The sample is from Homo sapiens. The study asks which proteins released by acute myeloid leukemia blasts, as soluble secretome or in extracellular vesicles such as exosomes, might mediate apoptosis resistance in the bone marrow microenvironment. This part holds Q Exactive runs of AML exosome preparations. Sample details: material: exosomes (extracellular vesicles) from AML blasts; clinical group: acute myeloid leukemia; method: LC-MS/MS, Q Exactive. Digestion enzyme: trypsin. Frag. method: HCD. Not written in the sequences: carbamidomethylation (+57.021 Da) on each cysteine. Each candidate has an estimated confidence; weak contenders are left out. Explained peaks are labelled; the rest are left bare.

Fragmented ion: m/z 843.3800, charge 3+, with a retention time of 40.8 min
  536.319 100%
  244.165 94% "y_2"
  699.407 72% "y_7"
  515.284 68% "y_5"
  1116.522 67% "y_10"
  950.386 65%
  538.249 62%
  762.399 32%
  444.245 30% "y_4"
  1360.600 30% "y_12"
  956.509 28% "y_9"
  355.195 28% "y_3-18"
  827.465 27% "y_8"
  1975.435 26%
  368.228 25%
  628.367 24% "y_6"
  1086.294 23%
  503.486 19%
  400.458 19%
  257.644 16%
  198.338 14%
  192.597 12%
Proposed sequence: (+43.01)-KAAAPAPEEEMDECEQALAAEPK (prob. 90%)
PTMs: carbamylation on the N-terminus | Calculated mass: 2527.1207 Da | Matched intensity: 53% | Bonds covered: 9 of 22 | Protein's organism: Homo sapiens | Stretches of unproven order: K1-M11, D12-E13, A20-E21, P22-K23